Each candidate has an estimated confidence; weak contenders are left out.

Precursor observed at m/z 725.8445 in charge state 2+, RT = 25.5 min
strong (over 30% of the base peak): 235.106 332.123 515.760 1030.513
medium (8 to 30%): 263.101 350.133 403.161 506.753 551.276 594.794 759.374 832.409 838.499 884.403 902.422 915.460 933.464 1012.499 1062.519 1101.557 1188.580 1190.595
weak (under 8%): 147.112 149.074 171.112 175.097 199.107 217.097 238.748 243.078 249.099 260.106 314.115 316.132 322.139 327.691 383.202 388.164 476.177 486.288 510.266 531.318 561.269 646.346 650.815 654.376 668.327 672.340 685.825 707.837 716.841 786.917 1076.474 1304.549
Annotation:
ion	m/z
y1 +K	147.112
y4 +RLD	531.318
y5 +D	646.346
y7 +GE	832.409
y8 +T	933.464
y9 +P	1030.513
y9^2	515.760
y10 +A	1101.557
y10^2	551.276
y11 +S	1188.580
y11^2	594.794
y12^2 +F	668.327
b2 +DF	263.101
b3 +S	350.133
y8-18	915.460
y9-18	1012.499
y9-18^2	506.753
b3-18	332.123
b4-18	403.161
a2	235.106
a3	322.139
p-18^2	716.841
PT-28 internal	171.112
PT internal	199.107
Putative peptide: DFSAPTGEDRLDK (0.99)
Formula: C61H95N17O24
Monoisotopic mass: 1449.6736 Da
Precursor mass error: +0.6 ppm
Matched intensity: 76%
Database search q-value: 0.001
Residues the ladder does not order: G7-E8, R10-D12

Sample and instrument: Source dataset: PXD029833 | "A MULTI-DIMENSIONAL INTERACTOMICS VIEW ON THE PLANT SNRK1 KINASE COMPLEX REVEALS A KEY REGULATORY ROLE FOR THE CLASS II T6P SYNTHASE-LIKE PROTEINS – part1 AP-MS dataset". Origin (species): Arabidopsis thaliana. GSrhino tag affinity purification on IgG magnetic beads from total protein extracts (some with DSP cross-linking or digitonin, or TAP), on-bead or in-solution Trypsin/Lys-C digestion, label-free LC-MS/MS on LTQ Orbitrap Velos or Q Exactive. Protease for the digest: trypsin.